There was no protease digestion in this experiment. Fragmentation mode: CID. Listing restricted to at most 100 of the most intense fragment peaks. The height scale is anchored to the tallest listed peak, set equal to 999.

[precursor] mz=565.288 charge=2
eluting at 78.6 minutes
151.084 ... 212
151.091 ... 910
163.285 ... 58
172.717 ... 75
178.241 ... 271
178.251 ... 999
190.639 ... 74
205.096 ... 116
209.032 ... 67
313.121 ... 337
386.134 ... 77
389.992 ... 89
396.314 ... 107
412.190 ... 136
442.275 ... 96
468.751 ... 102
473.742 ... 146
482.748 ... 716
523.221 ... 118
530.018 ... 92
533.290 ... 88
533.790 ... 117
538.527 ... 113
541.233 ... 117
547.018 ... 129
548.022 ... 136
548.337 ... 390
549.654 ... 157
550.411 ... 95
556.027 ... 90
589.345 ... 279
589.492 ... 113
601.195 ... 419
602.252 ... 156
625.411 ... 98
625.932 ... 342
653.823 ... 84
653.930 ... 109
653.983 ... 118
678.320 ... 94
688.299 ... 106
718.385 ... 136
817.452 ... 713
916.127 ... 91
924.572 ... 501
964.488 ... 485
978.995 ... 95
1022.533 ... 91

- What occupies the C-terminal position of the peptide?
  It is phenylalanine (F).

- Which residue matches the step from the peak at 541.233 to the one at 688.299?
  The step is 147.066; phenylalanine (F) has residue mass 147.068 and matches it.

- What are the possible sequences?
  RTALFEVM(ox)F, high, 99%

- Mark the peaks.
  313.121 = y2, 412.190 = y3, 541.233 = y4, 688.299 = y5, 442.275 = b4, 589.345 = b5, 718.385 = b6, 817.452 = b7, 964.488 = b8, 482.748 = b8++, 523.221 = y4-H2O, 473.742 = b8-H2O++, 533.290 = parent-CH4SO++, 533.790 = parent-CH4SO++ iso1

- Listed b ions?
  b4, b5, b6, b7 and b8.

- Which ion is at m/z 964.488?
  That's b8 at m/z 964.488, in other words the first 8 residues (RTALFEVM), charge 1+.

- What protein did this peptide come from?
  Serine/threonine-protein phosphatase 4 regulatory subunit 3A (PPP4R3A, Q6IN85), residues 204 to 212.

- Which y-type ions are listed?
  y2, y3, y4 and y5.